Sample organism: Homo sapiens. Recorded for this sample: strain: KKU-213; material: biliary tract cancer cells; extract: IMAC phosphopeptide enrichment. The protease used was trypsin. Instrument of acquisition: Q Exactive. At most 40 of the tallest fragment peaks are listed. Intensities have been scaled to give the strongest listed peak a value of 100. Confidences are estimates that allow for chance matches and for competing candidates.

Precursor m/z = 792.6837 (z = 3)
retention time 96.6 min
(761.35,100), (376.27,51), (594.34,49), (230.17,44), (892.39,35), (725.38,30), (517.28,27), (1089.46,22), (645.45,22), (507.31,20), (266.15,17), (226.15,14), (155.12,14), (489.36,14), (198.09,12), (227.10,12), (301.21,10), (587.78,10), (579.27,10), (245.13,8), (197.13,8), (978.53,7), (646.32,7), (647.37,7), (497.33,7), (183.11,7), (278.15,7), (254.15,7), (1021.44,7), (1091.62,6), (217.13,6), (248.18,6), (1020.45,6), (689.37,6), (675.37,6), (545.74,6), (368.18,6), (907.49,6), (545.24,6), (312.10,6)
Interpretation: [+229.1629]-ATDEDMQS[+79.9663]LAS[+79.9663]LMSMK[+229.1629], confident
Modifications: a TMT 6/10/11-plex tag on the N-terminus, phosphorylation on S8, phosphorylation on S11 and a TMT 6/10/11-plex tag on K16 | Chemical formula: C86[13C]8H162N20[15N]2O38P2S3 | Calculated mass: 2375.0267 Da | Precursor mass error: +1.1 ppm | Intensity explained: 64% | Bonds covered: 10 of 15 | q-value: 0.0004 | Protein match: EH domain-binding protein 1 (EHBP1, Q8NDI1) | Residues: 164-179 | Precursor neutral mass: 2375.029 Da
Assigned peaks:
b5: 761.35
y1: 376.27
y3: 594.34
tag ion: 230.17
b6: 892.39
y4: 725.38
b3: 517.28
b8-H3PO4: 1089.46
y2: 507.31
b1: 301.21
y7-H3PO4: 978.53
b4: 646.32
b7: 1020.45
y6-H3PO4: 907.49